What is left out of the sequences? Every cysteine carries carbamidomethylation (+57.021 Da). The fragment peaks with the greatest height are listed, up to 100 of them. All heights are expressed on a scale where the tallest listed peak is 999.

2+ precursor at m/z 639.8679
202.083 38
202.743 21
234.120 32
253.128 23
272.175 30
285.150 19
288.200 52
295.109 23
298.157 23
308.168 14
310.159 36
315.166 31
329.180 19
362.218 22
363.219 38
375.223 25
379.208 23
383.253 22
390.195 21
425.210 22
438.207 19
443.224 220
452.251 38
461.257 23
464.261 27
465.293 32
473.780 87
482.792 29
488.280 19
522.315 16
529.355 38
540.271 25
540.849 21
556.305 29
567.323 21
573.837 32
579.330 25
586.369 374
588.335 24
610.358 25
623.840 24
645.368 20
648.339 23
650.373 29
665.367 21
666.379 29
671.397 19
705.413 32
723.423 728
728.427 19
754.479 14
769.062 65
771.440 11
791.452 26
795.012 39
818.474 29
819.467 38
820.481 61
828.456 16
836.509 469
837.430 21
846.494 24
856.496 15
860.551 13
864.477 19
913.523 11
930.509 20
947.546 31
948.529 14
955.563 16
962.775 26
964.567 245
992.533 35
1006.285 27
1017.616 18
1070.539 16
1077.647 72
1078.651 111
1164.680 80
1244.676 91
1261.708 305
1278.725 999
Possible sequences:
1. NSLQLHGLQLR (high)
Mods: none; Chemical formula: C55H95N19O16; Calculated monoisotopic mass: 1277.7204 Da; Share of listed intensity explained: 64%; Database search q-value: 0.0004; From protein: RNA cytosine C(5)-methyltransferase NSUN2 (Nsun2, Q1HFZ0); Protein's organism: Mus musculus; Termini: one end was not made by the enzyme; Residues whose order the peaks leave open: L8-Q9, L10-R11
Peak identities:
ion	m/z
y_2	288.20
y_4	529.36
y_5	586.37
y_6	723.42
y_6(2+)	362.22
y_7	836.51
y_8	964.57
y_8(2+)	482.79
y_9	1077.65
y_10	1164.68
b_2	202.08
b_3	315.17
b_4	443.22
b_5	556.31
y_8-17	947.55
y_10-18(2+)	573.84
b_4-18	425.21
parent	1278.73
int. LHG	308.17
int. SLQ	329.18
int. QLH	379.21

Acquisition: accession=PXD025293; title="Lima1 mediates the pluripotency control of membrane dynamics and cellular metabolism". organism=Mus musculus. For digestion, trypsin was used. Measured on timsTOF Pro. Where isotope peaks gave a fragment's charge, it was converted to its singly charged m/z.